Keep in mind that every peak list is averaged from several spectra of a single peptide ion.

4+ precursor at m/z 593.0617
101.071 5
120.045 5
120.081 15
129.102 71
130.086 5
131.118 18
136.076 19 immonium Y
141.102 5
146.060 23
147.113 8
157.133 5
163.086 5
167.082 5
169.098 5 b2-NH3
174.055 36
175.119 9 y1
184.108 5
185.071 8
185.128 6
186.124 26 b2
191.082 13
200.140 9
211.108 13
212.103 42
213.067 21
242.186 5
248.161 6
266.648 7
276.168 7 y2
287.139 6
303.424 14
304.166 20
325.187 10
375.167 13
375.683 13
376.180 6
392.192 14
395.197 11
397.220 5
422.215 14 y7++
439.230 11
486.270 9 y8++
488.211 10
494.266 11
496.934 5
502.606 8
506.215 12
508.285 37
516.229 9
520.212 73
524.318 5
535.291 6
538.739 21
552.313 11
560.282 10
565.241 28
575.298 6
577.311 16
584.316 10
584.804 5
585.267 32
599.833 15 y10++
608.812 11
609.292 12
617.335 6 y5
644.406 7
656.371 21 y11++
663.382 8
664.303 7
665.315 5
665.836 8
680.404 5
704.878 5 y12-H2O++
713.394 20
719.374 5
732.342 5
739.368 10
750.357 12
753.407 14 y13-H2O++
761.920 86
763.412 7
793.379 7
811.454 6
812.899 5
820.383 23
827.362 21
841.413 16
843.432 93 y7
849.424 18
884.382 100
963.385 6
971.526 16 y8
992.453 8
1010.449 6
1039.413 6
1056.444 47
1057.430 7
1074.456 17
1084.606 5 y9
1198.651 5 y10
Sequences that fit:
1. GKPN[Deamidated]YWVPN[Deamidated]LNLKPENNITR (fairly high)
2. GKPNYWVPN[Deamidated]LN[Deamidated]LKPENNITR (very low)
Mods: deamidation on N4 and deamidation on N9 | Formula: C107H165N29O32 | Theoretical neutral mass: 2368.2175 Da | Share of listed intensity explained: 17% | Bond coverage: 9 of 19

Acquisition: The sample analysed here came from Escherichia coli. Fragmentation used: HCD.